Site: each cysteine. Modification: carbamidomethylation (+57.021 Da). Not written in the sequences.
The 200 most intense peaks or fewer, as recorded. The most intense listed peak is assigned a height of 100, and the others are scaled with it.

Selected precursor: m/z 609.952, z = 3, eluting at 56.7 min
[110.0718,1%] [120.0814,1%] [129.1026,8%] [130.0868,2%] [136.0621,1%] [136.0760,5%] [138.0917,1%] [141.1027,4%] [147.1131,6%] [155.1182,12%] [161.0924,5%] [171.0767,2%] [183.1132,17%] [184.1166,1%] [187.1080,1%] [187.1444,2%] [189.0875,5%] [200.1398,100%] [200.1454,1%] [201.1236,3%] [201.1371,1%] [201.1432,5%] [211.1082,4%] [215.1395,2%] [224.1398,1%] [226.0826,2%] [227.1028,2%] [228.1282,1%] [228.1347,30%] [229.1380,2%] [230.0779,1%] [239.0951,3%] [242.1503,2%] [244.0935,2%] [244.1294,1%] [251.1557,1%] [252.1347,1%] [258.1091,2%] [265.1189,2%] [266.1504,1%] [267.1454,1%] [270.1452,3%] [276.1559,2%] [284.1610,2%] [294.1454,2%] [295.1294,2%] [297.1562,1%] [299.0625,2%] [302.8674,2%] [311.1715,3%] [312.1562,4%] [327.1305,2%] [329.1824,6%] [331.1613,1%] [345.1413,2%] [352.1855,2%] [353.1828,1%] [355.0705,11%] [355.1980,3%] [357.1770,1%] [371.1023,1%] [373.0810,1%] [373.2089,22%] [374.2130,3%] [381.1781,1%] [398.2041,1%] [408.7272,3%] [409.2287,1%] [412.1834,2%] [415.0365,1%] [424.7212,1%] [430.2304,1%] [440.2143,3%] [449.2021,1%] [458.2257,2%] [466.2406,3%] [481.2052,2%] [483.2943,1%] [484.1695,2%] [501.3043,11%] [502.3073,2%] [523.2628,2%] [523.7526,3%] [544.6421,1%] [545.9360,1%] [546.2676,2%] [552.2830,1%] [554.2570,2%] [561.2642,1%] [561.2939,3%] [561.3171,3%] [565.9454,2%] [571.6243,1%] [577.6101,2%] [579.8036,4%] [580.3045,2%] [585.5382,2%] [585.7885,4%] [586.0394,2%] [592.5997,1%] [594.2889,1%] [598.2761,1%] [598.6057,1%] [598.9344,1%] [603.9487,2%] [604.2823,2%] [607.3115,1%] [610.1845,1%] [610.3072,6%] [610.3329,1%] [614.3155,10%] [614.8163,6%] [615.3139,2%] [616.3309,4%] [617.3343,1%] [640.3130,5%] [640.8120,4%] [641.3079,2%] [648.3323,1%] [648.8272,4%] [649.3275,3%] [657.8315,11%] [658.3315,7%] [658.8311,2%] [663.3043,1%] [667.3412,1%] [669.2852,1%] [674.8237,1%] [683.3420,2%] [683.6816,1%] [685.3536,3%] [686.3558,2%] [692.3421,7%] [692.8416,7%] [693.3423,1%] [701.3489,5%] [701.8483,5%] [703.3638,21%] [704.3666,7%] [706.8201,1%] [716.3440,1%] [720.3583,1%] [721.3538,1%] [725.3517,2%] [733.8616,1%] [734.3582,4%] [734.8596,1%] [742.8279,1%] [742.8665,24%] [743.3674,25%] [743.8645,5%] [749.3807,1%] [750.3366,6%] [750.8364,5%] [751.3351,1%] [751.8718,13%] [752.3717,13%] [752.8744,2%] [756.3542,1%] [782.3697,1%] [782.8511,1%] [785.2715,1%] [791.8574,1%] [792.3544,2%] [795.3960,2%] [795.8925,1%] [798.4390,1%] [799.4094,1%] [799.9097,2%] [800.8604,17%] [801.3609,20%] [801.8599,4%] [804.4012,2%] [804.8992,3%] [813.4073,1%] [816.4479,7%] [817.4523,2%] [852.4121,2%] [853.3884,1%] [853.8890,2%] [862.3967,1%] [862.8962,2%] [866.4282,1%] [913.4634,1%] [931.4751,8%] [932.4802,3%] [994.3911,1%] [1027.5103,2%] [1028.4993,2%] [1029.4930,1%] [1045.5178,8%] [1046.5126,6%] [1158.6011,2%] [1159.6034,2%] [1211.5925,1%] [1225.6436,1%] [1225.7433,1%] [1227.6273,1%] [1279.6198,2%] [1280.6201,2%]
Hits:
* NLTSSS(ph)LNDISDKPEK | highly likely
Modified residues: phosphorylation on S6
Molecular formula: C72H123N20O33P
Theoretical neutral mass: 1826.8299 Da
Matched intensity: 63%
Cleavages seen: 14 of 15
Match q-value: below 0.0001
Protein's organism: Homo sapiens
Order taken from the database: N1-L2
Ions assigned: 200.1398 is a_2; 228.1347 is b_2; 373.2089 is y_3; 703.3638 is y_6; 801.3609 is y_14++ iso1; 800.8604 is y_14++; 183.1132 is int IS-H2O; 752.3717 is y_14-H3PO4++ iso1; 751.8718 is y_14-H3PO4++; 501.3043 is y_4; 657.8315 is y_12-H3PO4++; 614.3155 is y_11-H3PO4++; 1045.5178 is y_9; 129.1026 is y_1-H2O; 931.4751 is y_8; 658.3315 is y_12-H3PO4++ iso1; 816.4479 is y_7; 704.3666 is y_6 iso1; 147.1131 is y_1; 750.3366 is y_13++; 329.1824 is b_3; 614.8163 is y_11-H3PO4++ iso1; 1046.5126 is y_9 iso1; 161.0924 is int TS-CO; 189.0875 is int TS; 750.8364 is y_13++ iso1; 701.8483 is y_13-H3PO4++ iso1; 701.3489 is y_13-H3PO4++; 312.1562 is b_3-NH3; 211.1082 is b_2-NH3; 579.8036 is y_10++; 801.8599 is y_14++ iso2; 616.3309 is y_5; 201.1236 is int IS; 408.7272 is y_7++; 685.3536 is b_7-H3PO4; 374.2130 is y_3 iso1; 311.1715 is b_3-H2O; 466.2406 is y_8++; 932.4802 is y_8 iso1; 355.1980 is y_3-H2O; 817.4523 is y_7 iso1; 792.3544 is y_14-NH3++; 227.1028 is int PE; 1159.6034 is y_10 iso1; 603.9487 is p-H2O+++; 1028.4993 is y_9-NH3; 215.1395 is int LT; 604.2823 is p-H2O+++ iso1; 752.8744 is y_14-H3PO4++ iso2; 523.2628 is y_9++; 502.3073 is y_4 iso1; 658.8311 is y_12-H3PO4++ iso2; 1158.6011 is y_10; 130.0868 is y_1-NH3; 171.0767 is int TS-H2O; 229.1380 is b_2 iso1; 615.3139 is y_11-H3PO4++ iso2; 187.1444 is int LT-CO; 580.3045 is y_10++ iso1; 1027.5103 is b_10-H3PO4; 686.3558 is b_7-H3PO4 iso1; 352.1855 is y_6++; 242.1503 is y_4-H2O++; 276.1559 is y_2; 663.3043 is y_11++; 913.4634 is y_8-H2O; 706.8201 is y_12++; 184.1166 is int IS-H2O iso1; 409.2287 is y_7++ iso1; 230.0779 is int ND; 791.8574 is y_14-H2O++; 617.3343 is y_5 iso1; 751.3351 is y_13++ iso2; 251.1557 is y_4++; 1227.6273 is y_11-H3PO4; 187.1080 is y_3++; 994.3911 is b_9-H2O; 244.1294 is int DK; 798.4390 is y_7-H2O; 331.1613 is int SDK; 398.2041 is b_4-H2O; 483.2943 is y_4-H2O

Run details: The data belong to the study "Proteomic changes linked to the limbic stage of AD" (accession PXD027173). Sampled organism(s): Homo sapiens. Sample details: material: brain tissue, entorhinal cortex; clinical group: Alzheimer's disease (Braak stage III-IV); extract: Fe(III)-IMAC phosphopeptide enrichment. The digest was prepared with trypsin. Run on Q Exactive HF, fragmented with HCD.